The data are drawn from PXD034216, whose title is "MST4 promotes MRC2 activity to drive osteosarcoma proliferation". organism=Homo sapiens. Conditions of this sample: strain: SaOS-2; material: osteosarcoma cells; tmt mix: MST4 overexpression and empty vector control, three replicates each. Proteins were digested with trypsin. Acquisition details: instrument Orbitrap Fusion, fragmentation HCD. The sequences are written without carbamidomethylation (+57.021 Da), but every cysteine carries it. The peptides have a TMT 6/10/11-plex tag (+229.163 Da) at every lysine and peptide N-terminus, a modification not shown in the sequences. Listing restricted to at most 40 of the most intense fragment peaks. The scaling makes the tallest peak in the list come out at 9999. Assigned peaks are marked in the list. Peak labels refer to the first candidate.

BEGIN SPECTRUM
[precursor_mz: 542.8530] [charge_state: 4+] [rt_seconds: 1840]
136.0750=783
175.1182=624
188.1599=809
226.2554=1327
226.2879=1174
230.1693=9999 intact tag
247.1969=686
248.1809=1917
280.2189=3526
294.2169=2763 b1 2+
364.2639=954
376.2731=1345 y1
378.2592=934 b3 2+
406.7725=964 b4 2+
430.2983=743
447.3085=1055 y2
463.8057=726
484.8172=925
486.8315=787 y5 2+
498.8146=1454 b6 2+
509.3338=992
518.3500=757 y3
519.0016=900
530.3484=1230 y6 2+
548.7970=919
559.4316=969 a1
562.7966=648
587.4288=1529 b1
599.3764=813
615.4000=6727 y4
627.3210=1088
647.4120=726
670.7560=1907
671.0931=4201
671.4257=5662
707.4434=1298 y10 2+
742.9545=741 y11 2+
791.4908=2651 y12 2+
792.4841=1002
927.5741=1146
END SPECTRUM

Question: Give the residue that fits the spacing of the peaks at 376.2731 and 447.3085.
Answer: They sit 71.0354 apart, and that matches alanine (A) (residue mass 71.0371).

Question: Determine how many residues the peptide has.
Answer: 13 amino acid residues.

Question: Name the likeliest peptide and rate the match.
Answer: {"KPAGPSISKPAAK": "99%"}

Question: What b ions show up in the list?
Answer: b1, b3, b4 and b6.

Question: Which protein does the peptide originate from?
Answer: Myosin light chain 6B (MYL6B, P14649), residues 11 to 23.

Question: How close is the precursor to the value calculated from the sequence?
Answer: Error in ppm: -1.6 (calculated m/z 542.8539).